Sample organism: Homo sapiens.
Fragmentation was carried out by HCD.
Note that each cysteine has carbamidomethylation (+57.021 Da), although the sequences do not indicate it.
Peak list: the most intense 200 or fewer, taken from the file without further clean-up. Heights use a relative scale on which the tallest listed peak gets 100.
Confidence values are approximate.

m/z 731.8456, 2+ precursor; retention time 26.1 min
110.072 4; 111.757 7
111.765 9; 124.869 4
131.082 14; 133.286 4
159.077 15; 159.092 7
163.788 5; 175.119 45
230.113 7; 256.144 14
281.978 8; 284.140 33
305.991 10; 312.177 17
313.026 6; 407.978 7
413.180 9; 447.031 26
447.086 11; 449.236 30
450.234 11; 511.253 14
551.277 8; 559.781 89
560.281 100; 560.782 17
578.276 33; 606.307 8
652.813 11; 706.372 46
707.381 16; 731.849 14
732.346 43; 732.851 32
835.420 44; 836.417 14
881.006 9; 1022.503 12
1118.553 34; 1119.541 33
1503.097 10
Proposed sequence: SAADPWEKEHHR (very strong)
Modified residues: none | Formula: C63H91N21O20 | Calculated mass: 1461.6749 Da | Share of listed intensity explained: 69% | Protein: Protein PIMREG (PIMREG, Q9BSJ6) | Position in protein: 151-162 | Protein's organism: Homo sapiens | Measured neutral mass: 1461.677 Da | Order not fixed by the main ion series: S1-A2
Peak labels: Imm-H (110.07), a2 (131.08), b2 (159.08), Imm-W (159.09), y1 (175.12), b3 (230.11), internal-PW-CO (256.14), internal-PW (284.14), y2 (312.18), internal-PWE (413.18), y3 (449.24), y7^2+ (511.25), y8^2+ (559.78), y4-H2O (560.28), y4 (578.28), y10^2+ (652.81), y5 (706.37), y5 isotope (707.38), p^2+ (731.85), y6 (835.42), y6 isotope (836.42), y8 (1118.55)